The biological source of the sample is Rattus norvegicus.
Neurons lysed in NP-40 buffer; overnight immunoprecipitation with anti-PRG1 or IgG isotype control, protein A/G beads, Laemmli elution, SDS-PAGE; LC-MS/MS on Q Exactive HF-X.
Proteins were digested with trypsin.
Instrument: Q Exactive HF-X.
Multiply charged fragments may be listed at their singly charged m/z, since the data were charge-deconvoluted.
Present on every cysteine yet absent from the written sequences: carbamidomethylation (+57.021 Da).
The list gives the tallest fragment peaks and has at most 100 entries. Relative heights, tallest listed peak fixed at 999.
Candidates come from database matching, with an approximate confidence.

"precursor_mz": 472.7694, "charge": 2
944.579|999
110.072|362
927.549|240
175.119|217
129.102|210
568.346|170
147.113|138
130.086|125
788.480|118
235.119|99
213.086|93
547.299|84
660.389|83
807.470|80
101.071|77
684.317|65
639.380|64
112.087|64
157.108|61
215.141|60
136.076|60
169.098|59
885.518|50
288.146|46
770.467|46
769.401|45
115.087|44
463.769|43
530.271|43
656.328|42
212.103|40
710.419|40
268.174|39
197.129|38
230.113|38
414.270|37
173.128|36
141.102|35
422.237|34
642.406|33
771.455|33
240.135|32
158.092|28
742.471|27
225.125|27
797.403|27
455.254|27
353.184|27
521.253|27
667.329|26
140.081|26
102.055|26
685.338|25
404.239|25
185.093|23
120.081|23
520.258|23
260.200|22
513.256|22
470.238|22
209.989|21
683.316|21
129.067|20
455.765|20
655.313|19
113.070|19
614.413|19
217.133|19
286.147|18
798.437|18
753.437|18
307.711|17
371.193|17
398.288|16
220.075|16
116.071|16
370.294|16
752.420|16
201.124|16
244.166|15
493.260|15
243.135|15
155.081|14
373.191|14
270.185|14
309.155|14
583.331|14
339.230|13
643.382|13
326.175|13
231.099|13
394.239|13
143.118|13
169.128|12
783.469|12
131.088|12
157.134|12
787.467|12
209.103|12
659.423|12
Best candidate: HPAAPGPGLK
How sure: confident
Molecular formula: C43H69N13O11 | From protein: Heparan sulfate glucosamine 3-O-sulfotransferase 1 (Hs3st1, Q9ESG5) | Specificity: one end was not made by the enzyme
Assignments:
* 110.072 = immonium H
* 129.102 = y1-H2O
* 568.346 = y6
* 147.113 = y1
* 130.086 = y1-NH3
* 235.119 = b2
* 807.470 = y9
* 639.380 = y7
* 288.146 = b3-H2O
* 463.769 = parent-H2O++
* 212.103 = int. GPG
* 710.419 = y8
* 414.270 = y4
* 422.237 = int. PGPGL
* 240.135 = int. PAA
* 667.329 = b8-H2O
* 685.338 = b8
* 404.239 = y9++
* 260.200 = y2
* 513.256 = b6-H2O
* 309.155 = int. PGPG
* 131.088 = y1-NH3 isotope